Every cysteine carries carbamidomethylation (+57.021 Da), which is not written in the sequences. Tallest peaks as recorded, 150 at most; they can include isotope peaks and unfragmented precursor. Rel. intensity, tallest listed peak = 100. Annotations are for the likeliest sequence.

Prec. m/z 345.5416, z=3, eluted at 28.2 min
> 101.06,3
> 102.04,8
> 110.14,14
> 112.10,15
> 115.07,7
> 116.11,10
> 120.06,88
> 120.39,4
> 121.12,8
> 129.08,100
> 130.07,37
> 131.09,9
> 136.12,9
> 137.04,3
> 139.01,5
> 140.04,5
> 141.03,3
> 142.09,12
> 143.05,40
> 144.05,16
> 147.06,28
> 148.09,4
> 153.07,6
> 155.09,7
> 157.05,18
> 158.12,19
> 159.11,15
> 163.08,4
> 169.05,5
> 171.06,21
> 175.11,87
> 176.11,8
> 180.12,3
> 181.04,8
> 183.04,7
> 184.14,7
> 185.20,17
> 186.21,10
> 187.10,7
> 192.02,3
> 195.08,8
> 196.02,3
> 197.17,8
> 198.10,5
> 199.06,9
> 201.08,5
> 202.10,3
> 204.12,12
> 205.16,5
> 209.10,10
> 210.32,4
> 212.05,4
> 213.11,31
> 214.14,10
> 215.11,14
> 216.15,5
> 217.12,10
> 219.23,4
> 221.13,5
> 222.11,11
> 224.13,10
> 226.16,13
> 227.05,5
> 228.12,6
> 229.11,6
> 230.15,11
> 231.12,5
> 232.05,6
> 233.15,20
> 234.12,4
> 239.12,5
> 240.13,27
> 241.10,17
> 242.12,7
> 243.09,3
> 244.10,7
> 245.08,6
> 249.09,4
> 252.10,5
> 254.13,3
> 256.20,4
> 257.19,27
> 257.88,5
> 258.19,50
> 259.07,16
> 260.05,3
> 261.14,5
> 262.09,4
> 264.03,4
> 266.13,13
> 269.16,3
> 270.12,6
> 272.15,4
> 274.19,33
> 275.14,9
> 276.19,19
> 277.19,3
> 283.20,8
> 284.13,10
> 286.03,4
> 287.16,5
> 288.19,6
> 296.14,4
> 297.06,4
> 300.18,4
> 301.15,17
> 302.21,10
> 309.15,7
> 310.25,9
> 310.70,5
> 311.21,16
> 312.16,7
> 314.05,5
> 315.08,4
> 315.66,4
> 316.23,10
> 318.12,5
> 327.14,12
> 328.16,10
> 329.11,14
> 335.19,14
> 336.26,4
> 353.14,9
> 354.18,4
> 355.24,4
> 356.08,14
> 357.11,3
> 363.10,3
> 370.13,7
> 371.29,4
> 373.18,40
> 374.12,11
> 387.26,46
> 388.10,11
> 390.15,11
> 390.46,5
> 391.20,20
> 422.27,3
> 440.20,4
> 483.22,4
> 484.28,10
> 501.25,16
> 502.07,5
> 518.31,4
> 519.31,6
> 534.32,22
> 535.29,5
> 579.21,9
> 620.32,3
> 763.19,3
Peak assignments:
120.06: F immonium
129.08: a1
157.05: y1-H2O
158.12: y1-NH3
175.11: y1
230.15: a2
240.13: b2-H2O
257.19: y2-NH3
258.19: b2
274.19: y2
373.18: b3
374.12: b3 isotope
387.26: y3
388.10: y3 isotope
501.25: b4
502.07: b4 isotope
534.32: y4
535.29: y4 isotope
Candidate: RTDKFIVR
How sure: fairly high
PTMs: none | Molecular formula: C46H79N15O12 | Theoretical neutral mass: 1033.6033 Da | Bond coverage: 6 of 7 | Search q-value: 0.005 | Protein: Large ribosomal subunit protein uL2 (rplB, P60424) | Position in protein: 262-269 | Precursor neutral mass: 1033.603 Da | Order taken from the database: R1-T2

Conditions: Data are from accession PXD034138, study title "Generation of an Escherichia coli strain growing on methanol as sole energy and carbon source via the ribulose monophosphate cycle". The sample is from Escherichia coli. Sample details: material: cells. Cleaved with trypsin. Spectrometer: Orbitrap Fusion Lumos. Fragment masses are of low resolution, good to about 0.5 m/z.